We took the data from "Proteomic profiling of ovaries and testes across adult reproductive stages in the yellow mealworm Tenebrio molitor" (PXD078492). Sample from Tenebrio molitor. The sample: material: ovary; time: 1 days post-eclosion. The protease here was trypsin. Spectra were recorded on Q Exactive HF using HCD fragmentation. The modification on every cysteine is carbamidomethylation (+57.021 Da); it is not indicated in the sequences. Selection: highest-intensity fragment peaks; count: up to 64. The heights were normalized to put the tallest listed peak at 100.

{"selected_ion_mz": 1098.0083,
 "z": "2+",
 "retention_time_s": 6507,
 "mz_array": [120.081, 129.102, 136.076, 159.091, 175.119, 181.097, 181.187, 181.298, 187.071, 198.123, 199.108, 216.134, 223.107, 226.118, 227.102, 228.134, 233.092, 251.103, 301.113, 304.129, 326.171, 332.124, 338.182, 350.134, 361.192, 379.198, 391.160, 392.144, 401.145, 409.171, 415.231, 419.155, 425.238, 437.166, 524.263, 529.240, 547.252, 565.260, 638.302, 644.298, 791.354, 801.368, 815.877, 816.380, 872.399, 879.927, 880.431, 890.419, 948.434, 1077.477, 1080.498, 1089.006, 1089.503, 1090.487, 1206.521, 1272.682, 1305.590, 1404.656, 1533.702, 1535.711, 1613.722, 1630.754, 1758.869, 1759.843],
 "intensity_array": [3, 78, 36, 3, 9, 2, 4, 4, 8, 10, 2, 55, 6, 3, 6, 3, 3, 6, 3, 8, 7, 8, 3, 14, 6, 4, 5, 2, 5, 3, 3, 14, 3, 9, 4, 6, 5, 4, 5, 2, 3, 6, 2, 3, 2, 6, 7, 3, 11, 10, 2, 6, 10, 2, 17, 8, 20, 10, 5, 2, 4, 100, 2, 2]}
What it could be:
#1 EGYSKPEVVEEFYNYWR (confident, 99%)
Molecular formula: C103H139N23O31
Matched intensity: 74%
Bonds covered: 14 of 16
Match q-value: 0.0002
Neutral mass: 2194.002 Da
Peak annotations: y(1) = 175.119 | y(3) = 524.263 | y(4) = 638.302 | y(5) = 801.368 | y(6) = 948.434 | y(7) = 1077.477 | y(8) = 1206.521 | y(9) = 1305.590 | y(10) = 1404.656 | y(11) = 1533.702 | y(12) = 1630.754 | y(12)^2 = 815.877 | y(13)^2 = 879.927 | b(2) = 187.071 | b(3) = 350.134 | b(4) = 437.166 | b(5) = 565.260 | b(7) = 791.354 | b(8) = 890.419 | y(12)-NH3 = 1613.722 | b(3)-H2O = 332.124 | b(4)-H2O = 419.155 | b(5)-H2O = 547.252 | b(6)-H2O = 644.298 | a(4) = 409.171 | precursor-H2O^2 = 1089.006 | int(SK-H2O) = 198.123 | int(PE-CO) = 199.108 | int(SK) = 216.134 | int(YS-CO) = 223.107 | int(PE) = 227.102 | int(YS-H2O) = 233.092 | int(YS) = 251.103 | int(PEV) = 326.171 | int(YSK) = 379.198 | int(PEVV) = 425.238 | Imm-F = 120.081 | Imm-Y = 136.076 | Imm-W = 159.091 | y(12)^2+i = 816.380 | y(13)^2+i = 880.431 | precursor-H2O^2+i = 1089.503